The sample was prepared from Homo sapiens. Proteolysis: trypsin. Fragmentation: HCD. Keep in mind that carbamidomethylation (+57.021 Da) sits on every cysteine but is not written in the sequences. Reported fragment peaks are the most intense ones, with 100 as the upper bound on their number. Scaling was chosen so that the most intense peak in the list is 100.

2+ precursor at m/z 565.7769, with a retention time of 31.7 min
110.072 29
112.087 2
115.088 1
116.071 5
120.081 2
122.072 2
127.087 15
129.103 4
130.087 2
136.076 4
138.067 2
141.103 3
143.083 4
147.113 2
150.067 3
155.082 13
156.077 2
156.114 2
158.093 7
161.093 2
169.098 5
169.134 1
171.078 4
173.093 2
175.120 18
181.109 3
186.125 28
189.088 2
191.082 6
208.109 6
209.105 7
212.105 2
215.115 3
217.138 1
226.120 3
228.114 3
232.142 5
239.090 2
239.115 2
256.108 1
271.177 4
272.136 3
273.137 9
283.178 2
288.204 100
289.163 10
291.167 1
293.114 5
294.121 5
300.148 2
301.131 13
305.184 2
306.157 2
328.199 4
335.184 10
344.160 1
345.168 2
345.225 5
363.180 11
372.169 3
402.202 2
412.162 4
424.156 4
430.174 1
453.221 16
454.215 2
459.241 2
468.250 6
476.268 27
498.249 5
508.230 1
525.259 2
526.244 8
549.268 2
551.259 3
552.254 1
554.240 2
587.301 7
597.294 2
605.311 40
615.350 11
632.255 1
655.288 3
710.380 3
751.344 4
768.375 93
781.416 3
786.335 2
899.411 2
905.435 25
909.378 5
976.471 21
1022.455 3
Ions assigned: {"175.120": "y1", "232.142": "y2", "345.225": "y3", "476.268": "y4", "605.311": "y5", "768.375": "y6", "905.435": "y7", "453.221": "y7++", "976.471": "y8", "155.082": "b2", "226.120": "b3", "363.180": "b4", "526.244": "b5", "655.288": "b6", "786.335": "b7", "899.411": "b8", "158.093": "y1-NH3", "215.115": "y2-NH3", "328.199": "y3-NH3", "459.241": "y4-NH3", "587.301": "y5-H2O", "751.344": "y6-NH3", "208.109": "b3-H2O", "345.168": "b4-H2O", "508.230": "b5-H2O", "127.087": "a2", "335.184": "a4", "498.249": "a5", "141.103": "internal PA-CO", "169.098": "internal PA", "181.109": "internal AH-CO", "209.105": "internal AH", "273.137": "internal HY-CO", "293.114": "internal YE", "301.131": "internal HY", "306.157": "internal PAH", "372.169": "internal AHY", "412.162": "internal HYE-H2O", "424.156": "internal YEM", "430.174": "internal HYE", "110.072": "immonium H", "112.087": "immonium R-NH3", "136.076": "immonium Y"}
Sequence: GPAHYEMLGR
Est. probability: 99%
Chemical formula: C49H75N15O14S; Calculated mass: 1129.5339 Da; Bonds covered: 8 of 9; Precursor neutral mass: 1129.539 Da